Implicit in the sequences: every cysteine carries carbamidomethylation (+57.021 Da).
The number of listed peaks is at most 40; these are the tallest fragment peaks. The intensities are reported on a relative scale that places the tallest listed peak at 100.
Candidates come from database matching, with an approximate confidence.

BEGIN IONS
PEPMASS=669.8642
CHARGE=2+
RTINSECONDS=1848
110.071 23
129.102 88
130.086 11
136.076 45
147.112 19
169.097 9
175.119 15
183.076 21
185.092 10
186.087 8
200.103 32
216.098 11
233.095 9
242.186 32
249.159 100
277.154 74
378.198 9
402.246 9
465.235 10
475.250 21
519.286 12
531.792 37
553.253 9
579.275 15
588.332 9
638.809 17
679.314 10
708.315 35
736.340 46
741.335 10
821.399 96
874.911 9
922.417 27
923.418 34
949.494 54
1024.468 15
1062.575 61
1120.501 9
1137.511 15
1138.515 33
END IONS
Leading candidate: YILKLENSSGSK (prob. 99%)
Mods: none; Chemical formula: C59H99N15O20; Theoretical neutral mass: 1337.7191 Da; Error: -3.9 ppm; Share of listed intensity explained: 65%; Cleavages seen: 9 of 11; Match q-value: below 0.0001; Source protein: Titin (Ttn, A2ASS6); Residues: 25882-25893
Fragment annotation: 129.102 (y1-H2O), 130.086 (y1-NH3), 136.076 (imm Y), 147.112 (y1), 242.186 (int LK), 249.159 (a2), 277.154 (b2), 378.198 (y4), 465.235 (y5), 475.250 (y9++), 531.792 (y10++), 579.275 (y6), 588.332 (y11++), 708.315 (y7), 821.399 (y8), 949.494 (y9), 1062.575 (y10)

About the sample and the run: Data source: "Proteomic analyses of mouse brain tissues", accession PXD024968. This one is from Mus musculus. Tissue proteins run briefly into an SDS-PAGE gel, single band excised, trypsin digested; label-free shotgun LC-MS/MS on a Q Exactive HF; Mascot search against mouse SwissProt. Proteolysis: trypsin. Mass spectrometer Q Exactive HF, fragmentation HCD.